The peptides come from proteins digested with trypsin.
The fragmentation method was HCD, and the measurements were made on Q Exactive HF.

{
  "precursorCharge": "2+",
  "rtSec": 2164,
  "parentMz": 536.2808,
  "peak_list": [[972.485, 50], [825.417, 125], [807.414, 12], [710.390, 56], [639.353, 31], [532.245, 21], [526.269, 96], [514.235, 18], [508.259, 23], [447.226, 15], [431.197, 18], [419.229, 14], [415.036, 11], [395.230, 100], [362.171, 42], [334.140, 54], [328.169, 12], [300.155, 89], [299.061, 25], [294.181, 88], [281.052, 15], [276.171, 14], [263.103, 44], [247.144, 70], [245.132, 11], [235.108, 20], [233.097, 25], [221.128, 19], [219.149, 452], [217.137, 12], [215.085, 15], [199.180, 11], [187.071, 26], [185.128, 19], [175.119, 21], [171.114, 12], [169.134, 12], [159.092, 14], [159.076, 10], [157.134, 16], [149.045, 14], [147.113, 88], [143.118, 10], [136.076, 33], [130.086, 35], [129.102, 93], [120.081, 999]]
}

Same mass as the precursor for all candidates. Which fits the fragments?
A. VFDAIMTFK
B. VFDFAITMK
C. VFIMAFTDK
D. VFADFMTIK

Answer: A

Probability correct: 99%
Annotation: 120.081 = F immonium | 129.102 = y1-H2O | 130.086 = y1-NH3 | 147.113 = y1 | 157.134 = int. AI-CO | 159.076 = int. DA-CO | 185.128 = int. AI | 187.071 = int. DA | 215.085 = int. MT-H2O | 217.137 = int. IM-CO | 219.149 = a2 | 233.097 = int. MT | 235.108 = int. FD-CO | 245.132 = int. IM | 247.144 = b2 | 263.103 = int. FD | 276.171 = y2-H2O | 294.181 = y2 | 300.155 = int. DAI | 334.140 = int. FDA | 362.171 = b3 | 395.230 = y3 | 431.197 = int. DAIM | 447.226 = int. FDAI | 508.259 = y4-H2O | 526.269 = y4 | 639.353 = y5 | 710.390 = y6 | 807.414 = y7-H2O | 825.417 = y7 | 972.485 = y8